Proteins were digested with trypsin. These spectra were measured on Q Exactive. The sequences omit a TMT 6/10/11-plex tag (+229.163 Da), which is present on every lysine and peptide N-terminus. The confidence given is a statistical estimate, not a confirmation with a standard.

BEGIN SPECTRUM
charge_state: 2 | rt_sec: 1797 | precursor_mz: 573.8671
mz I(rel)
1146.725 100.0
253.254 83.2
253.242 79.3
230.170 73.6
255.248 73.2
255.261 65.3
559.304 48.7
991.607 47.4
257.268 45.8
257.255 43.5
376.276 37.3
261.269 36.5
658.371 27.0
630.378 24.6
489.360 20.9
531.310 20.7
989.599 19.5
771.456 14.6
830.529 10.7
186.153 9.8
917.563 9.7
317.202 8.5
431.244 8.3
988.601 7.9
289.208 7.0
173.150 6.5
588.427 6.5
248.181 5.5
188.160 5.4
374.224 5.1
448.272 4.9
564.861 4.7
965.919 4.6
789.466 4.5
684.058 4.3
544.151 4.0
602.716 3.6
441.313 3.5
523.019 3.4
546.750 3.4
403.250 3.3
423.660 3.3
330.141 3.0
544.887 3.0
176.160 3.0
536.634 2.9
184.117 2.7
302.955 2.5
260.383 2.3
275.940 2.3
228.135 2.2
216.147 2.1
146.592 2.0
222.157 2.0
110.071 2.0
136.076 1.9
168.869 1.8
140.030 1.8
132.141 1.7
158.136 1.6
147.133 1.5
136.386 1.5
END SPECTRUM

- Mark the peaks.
  376.276 [y1 +K], 489.360 [y2 +I], 588.427 [y3 +V], 830.529 [y6 +GGQ], 317.202 [b1 +S], 374.224 [b2 +G], 431.244 [b3 +G], 559.304 [b4 +Q], 658.371 [b5 +V], 771.456 [b6 +I], 289.208 [a1], 403.250 [a3], 531.310 [a4], 630.378 [a5], 564.861 [precursor-H2O²⁺], 1146.725 [precursor], 230.170 [whole tag]

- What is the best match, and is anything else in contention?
  SGGQVIK (secure, 99%)

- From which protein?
  50S ribosomal protein L23, chloroplastic (KIW84_035610, A0A9D4Y352, Pisum sativum), residues 32 to 38.